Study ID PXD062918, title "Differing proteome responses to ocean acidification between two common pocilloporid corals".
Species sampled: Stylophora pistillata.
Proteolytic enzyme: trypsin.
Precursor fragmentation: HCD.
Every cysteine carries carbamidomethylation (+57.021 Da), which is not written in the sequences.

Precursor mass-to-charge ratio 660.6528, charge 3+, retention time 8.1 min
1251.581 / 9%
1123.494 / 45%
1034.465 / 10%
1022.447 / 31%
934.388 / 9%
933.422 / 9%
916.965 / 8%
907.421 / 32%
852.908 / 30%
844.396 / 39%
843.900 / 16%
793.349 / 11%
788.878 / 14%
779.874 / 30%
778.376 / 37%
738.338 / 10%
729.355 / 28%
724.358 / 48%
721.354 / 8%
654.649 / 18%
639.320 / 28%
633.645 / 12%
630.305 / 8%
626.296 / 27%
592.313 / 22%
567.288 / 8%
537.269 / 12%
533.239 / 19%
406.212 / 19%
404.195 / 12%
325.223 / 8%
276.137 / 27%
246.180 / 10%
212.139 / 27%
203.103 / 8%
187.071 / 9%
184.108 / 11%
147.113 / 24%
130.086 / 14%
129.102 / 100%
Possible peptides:
* M(ox)KQEPVKSEEGATICEK: confident, 99%
Modifications: oxidation on M1
Formula: C81H138N22O31S2
Theoretical neutral mass: 1978.9340 Da
Precursor error: +1.3 ppm
Share of listed intensity explained: 75%
Bond coverage: 11 of 16
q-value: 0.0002
Protein's organism: Stylophora pistillata
Neutral mass: 1978.937 Da
Fragment assignments: 129.102 = y1-H2O, 130.086 = y1-NH3, 147.113 = y1, 187.071 = int. EG, 212.139 = b2-CH4SO, 276.137 = b2, 325.223 = int. PVK, 404.195 = b3, 533.239 = b4, 537.269 = b9 2+, 626.296 = y11 2+, 630.305 = b11 2+, 639.320 = p-CH4SO 3+, 654.649 = p-H2O 3+, 721.354 = y6, 724.358 = y13 2+, 729.355 = b6, 778.376 = y7, 779.874 = y14-H2O 2+, 788.878 = y14 2+, 843.900 = b15-H2O 2+, 852.908 = b15 2+, 907.421 = y8, 916.965 = y16 2+, 1123.494 = y10, 1251.581 = y11